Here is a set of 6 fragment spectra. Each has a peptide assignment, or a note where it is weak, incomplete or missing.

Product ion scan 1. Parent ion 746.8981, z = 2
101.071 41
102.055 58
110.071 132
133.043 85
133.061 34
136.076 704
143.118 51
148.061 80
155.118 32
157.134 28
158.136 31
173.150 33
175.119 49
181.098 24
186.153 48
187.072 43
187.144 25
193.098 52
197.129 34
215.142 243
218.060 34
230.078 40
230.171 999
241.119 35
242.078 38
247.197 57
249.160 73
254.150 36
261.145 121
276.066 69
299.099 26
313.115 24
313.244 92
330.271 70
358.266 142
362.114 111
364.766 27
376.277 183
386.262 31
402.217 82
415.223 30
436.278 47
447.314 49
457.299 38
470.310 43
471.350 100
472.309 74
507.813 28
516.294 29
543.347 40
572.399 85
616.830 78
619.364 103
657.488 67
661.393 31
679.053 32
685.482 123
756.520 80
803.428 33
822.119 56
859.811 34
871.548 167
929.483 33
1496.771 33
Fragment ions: none
Likeliest peptide: none found

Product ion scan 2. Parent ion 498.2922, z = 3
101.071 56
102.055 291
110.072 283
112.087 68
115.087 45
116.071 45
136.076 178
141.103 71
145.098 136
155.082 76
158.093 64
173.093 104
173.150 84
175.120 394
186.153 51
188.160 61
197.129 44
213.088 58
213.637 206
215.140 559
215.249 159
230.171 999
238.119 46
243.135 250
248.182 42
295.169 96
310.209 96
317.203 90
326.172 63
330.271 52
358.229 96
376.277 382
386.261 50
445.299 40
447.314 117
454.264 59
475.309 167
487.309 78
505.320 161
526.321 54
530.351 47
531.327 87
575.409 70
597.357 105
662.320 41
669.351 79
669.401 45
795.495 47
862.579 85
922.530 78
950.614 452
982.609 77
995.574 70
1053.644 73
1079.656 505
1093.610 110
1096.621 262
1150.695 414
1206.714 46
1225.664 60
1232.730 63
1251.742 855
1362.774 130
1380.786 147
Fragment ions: none
Likeliest peptide: unidentified

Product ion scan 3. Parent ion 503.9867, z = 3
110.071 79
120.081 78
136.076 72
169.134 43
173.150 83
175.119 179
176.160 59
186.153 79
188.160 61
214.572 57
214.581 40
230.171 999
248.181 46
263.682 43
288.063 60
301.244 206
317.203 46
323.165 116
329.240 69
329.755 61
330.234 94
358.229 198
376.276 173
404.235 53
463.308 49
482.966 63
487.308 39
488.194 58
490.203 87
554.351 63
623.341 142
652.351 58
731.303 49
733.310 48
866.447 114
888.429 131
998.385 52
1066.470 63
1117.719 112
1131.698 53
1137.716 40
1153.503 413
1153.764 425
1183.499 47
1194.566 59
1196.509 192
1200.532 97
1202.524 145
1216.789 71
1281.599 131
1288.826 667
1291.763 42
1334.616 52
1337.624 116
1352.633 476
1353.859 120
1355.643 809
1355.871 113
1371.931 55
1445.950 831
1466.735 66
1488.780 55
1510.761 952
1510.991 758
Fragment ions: none
Likeliest peptide: unassigned

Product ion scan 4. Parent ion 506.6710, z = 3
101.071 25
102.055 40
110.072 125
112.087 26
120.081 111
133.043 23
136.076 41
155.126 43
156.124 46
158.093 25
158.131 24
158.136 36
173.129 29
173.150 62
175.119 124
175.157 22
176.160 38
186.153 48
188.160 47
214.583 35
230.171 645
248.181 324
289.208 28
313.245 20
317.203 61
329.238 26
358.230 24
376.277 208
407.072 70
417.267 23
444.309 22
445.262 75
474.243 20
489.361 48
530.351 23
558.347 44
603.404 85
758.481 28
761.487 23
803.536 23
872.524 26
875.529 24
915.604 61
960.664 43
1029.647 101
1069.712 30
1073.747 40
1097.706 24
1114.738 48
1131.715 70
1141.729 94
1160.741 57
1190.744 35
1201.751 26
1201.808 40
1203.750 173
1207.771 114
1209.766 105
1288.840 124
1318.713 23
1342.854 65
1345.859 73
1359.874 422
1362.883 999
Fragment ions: 101.071 = immonium Q, 230.171 = whole tag, 289.208 = a1, 317.203 = b1, 376.277 = y1, 417.267 = a2, 445.262 = b2, 489.361 = y2, 530.351 = a3, 558.347 = b3, 603.404 = y3, 915.604 = b4, 960.664 = y4, 1029.647 = b5, 1073.747 = y5, 1201.808 = y6
Likeliest peptide: (+229.16)-SQLK(+229.16)NIK(+229.16)
Estimated confidence: strong, 95%
Other possibilities: none in contention

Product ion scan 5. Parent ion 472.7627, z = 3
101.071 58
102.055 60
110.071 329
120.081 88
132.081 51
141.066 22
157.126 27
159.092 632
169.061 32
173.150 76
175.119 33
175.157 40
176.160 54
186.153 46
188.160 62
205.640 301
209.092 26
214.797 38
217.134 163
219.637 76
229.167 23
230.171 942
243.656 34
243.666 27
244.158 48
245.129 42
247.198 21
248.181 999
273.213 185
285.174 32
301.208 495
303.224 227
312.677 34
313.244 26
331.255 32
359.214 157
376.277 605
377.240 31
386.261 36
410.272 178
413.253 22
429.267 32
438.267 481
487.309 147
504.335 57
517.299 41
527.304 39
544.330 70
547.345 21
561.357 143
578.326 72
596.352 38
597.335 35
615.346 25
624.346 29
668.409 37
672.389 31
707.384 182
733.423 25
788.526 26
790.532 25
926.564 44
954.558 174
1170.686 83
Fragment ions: none
Likeliest peptide: not identified

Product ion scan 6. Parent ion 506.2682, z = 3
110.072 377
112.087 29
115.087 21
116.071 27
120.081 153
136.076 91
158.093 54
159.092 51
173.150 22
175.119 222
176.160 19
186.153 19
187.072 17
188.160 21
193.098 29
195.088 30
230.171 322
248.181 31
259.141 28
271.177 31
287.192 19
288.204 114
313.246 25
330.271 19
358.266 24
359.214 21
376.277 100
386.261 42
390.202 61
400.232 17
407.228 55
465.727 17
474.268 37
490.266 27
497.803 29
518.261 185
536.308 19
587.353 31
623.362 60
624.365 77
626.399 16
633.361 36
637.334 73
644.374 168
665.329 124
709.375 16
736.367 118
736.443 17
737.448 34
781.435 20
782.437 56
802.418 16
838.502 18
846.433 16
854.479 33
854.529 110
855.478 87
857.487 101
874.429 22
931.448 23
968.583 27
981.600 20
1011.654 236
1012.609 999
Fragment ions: 110.072 = immonium H, 112.087 = immonium R-NH3, 120.081 = immonium F, 158.093 = y1-NH3, 175.119 = y1, 230.171 = whole tag, 271.177 = y2-NH3, 288.204 = y2, 390.202 = b1, 465.727 = b6++, 474.268 = y4, 490.266 = a2, 518.261 = b2, 587.353 = y5, 637.334 = a3, 644.374 = y6, 665.329 = b3, 736.367 = b4, 781.435 = y7
Likeliest peptide: (+229.16)-C(+57.02)QFAHGLGELR
Estimated confidence: very strong, 99%
Other possibilities: none in contention

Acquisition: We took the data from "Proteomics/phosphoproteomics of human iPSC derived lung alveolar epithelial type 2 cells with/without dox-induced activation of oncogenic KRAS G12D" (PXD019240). Derived from Homo sapiens. The peptides come from proteins digested with trypsin. Mass spectrometer: Q Exactive HF-X. These are deconvoluted peaks, so an ion of higher charge, the precursor included, can appear at its 1+ m/z.